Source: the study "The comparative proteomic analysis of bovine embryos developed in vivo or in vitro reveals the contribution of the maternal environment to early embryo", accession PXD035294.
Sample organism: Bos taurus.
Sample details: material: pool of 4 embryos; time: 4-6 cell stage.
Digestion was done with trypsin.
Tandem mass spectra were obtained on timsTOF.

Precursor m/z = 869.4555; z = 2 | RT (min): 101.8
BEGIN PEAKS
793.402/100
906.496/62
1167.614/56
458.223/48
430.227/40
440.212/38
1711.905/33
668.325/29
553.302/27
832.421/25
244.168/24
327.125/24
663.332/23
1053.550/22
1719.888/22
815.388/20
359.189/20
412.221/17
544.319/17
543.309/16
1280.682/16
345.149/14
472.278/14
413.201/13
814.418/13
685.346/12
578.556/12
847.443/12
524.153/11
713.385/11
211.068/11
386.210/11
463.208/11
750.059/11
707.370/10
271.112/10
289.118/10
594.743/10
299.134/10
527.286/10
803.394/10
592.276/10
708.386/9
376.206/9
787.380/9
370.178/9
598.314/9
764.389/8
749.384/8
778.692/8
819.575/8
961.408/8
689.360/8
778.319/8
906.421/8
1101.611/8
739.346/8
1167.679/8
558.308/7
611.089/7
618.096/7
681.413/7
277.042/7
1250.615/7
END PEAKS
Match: AGTDLLNFLSSFIDPK [0.99]
PTMs: none | Elemental formula: C80H124N18O25 | Mass error: -1.2 ppm | Share of listed intensity explained: 56% | Bond coverage: 8 of 15 | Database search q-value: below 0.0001 | Species: Bos taurus | Measured neutral mass: 1736.896 Da
Marked peaks:
BEGIN PEAKS
793.402/100 <y7>
906.496/62 <y8>
1167.614/56 <y10>
458.223/48 <b5>
430.227/40 <a5>
440.212/38 <b5-H2O>
1711.905/33 <?>
668.325/29 <b7-NH3>
553.302/27 <b6-H2O>
832.421/25 <b8>
244.168/24 <y2>
327.125/24 <b4-H2O>
663.332/23 <?>
1053.550/22 <y9>
1719.888/22 <?>
815.388/20 <b8-NH3>
359.189/20 <y3>
412.221/17 <?>
544.319/17 <?>
543.309/16 <?>
1280.682/16 <y11>
345.149/14 <?>
472.278/14 <y4>
413.201/13 <?>
814.418/13 <b8-H2O>
685.346/12 <b7>
578.556/12 <?>
847.443/12 <?>
524.153/11 <?>
713.385/11 <?>
211.068/11 <?>
386.210/11 <?>
463.208/11 <?>
750.059/11 <?>
707.370/10 <?>
271.112/10 <?>
289.118/10 <?>
594.743/10 <?>
299.134/10 <?>
527.286/10 <y9++>
803.394/10 <?>
592.276/10 <?>
708.386/9 <?>
376.206/9 <?>
787.380/9 <?>
370.178/9 <?>
598.314/9 <?>
764.389/8 <?>
749.384/8 <?>
778.692/8 <?>
819.575/8 <?>
961.408/8 <?>
689.360/8 <y6-NH3>
778.319/8 <?>
906.421/8 <?>
1101.611/8 <?>
739.346/8 <?>
1167.679/8 <?>
558.308/7 <?>
611.089/7 <?>
618.096/7 <?>
681.413/7 <?>
277.042/7 <?>
1250.615/7 <?>
END PEAKS